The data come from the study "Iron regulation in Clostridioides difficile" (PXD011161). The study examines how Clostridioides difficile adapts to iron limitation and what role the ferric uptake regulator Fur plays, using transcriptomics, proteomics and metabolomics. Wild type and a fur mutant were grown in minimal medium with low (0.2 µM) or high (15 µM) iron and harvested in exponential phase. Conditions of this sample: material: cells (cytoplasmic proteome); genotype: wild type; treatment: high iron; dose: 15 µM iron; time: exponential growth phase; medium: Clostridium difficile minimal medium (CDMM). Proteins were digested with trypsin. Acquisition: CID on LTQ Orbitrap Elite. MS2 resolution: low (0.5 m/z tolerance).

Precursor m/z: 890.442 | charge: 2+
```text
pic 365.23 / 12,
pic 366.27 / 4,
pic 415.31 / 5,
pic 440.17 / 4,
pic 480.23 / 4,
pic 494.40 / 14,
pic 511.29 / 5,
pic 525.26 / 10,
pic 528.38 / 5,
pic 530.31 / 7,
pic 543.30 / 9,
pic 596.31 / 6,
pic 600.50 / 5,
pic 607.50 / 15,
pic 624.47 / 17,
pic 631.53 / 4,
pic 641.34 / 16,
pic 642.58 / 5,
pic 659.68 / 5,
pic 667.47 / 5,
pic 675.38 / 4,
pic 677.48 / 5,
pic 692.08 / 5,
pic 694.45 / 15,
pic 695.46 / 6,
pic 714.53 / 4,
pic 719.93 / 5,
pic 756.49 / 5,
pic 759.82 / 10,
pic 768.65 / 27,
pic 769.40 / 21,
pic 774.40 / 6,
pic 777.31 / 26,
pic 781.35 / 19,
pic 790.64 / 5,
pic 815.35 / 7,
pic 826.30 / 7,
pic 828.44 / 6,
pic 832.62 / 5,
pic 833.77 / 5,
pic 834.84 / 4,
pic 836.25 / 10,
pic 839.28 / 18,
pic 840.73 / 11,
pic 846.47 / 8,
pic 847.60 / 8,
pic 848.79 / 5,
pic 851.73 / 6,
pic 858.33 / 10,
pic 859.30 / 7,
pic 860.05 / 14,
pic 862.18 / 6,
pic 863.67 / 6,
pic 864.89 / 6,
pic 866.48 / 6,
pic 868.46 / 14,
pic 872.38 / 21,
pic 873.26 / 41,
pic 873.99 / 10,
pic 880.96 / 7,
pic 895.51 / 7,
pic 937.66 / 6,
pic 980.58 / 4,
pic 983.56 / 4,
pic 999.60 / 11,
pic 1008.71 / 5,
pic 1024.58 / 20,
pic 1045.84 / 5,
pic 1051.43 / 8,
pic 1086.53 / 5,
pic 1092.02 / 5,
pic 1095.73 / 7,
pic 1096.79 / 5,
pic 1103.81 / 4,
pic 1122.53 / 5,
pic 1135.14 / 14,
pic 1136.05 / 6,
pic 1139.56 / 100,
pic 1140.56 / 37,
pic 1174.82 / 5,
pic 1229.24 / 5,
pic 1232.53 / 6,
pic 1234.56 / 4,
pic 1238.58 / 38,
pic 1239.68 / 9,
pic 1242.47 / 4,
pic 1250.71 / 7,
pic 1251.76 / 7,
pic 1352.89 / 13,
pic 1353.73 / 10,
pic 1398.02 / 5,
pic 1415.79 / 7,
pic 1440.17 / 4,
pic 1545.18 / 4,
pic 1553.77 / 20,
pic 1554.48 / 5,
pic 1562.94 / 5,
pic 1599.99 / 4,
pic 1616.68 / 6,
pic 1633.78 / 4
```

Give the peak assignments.
365.23 y3 +FAK, 494.40 y4 +E, 607.50 y5 +L, 694.45 y6 +S, 781.35 y7 +S, 895.51 y8 +N, 1024.58 y9 +E, 1139.56 y10 +D, 1238.58 y11 +V, 1352.89 y12 +N, 1553.77 y14 +NS, 777.31 y14++, 641.34 b6, 756.49 b7 +D, 999.60 b9 +EN, 1086.53 b10 +S, 1415.79 b13 +SLE, 1562.94 b14 +F, 1633.78 b15 +A, 1122.53 y10-NH3, 768.65 y14-H2O++, 525.26 b5-NH3, 624.47 b6-NH3, 868.46 b8-NH3, 366.27 y3 isotope, 695.46 y6 isotope, 1140.56 y10 isotope, 1239.68 y11 isotope, 1353.73 y12 isotope

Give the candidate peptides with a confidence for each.
LINSNVDENSSLEFAK (prob. 99%)

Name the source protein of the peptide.
Cysteine--tRNA ligase (cysS, Q18CD5), residues 377 to 392.

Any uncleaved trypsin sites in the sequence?
No site was missed.